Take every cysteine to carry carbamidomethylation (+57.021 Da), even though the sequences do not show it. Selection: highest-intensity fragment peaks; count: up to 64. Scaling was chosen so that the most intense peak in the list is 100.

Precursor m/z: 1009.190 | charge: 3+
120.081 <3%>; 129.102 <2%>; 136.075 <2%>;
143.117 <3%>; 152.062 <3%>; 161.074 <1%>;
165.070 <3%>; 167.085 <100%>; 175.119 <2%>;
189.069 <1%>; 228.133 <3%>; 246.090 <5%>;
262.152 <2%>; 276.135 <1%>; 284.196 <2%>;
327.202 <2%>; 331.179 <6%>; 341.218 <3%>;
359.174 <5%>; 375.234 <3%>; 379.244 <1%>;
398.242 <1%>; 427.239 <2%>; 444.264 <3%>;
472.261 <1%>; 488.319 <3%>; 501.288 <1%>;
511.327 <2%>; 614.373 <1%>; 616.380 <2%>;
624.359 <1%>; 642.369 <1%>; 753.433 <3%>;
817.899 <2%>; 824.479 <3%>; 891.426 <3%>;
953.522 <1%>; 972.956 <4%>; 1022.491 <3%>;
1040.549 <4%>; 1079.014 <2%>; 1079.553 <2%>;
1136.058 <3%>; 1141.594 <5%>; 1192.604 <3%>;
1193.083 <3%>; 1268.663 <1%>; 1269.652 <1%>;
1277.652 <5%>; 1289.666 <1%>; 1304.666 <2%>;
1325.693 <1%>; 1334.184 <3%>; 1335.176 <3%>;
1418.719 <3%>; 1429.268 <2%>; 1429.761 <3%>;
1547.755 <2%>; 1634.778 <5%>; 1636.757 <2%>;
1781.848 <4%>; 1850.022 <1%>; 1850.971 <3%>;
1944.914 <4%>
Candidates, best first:
1) GMGILGLINLVYFSENYTSEAHQILSR	99%
Mods: none
Molecular formula: C136H213N35O41S
Calculated mass: 3024.5379 Da
Intensity explained: 46%
From protein: ELMO domain-containing protein 2 (ELMOD2, Q8IZ81)
Protein's organism: Homo sapiens
Neutral mass: 3024.548 Da
Peak identities: immonium F at 120.08, immonium Y at 136.08, a2 at 161.07, y1 at 175.12, b2 at 189.07, b3 at 246.09, y2 at 262.15, int. GIL at 284.20, int. NLV at 327.20, a4 at 331.18, int. LIN at 341.22, b4 at 359.17, y3 at 375.23, int. GLIN at 398.24, a5 at 444.26, b5 at 472.26, y4 at 488.32, a7 at 614.37, y5 at 616.38, b7-H2O at 624.36, b7 at 642.37, y6 at 753.43, y14++ at 817.90, y7 at 824.48, y15++ at 891.43, y8 at 953.52, y16++ at 972.96, y17++ at 1022.49, y9 at 1040.55, y18++ at 1079.01, y19++ at 1136.06, y10 at 1141.59, y20++ at 1192.60, y22-H2O++ at 1268.66, y22++ at 1277.65, y11 at 1304.67, y23-NH3++ at 1325.69, y23++ at 1334.18, y12 at 1418.72, y13 at 1547.76, y14 at 1634.78, y15 at 1781.85, y16 at 1944.91

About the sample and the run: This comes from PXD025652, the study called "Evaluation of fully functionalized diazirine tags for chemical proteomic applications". The sample was sourced from Homo sapiens. Digestion enzyme: trypsin. Tandem mass spectra were obtained on Orbitrap Fusion Lumos by means of HCD fragmentation.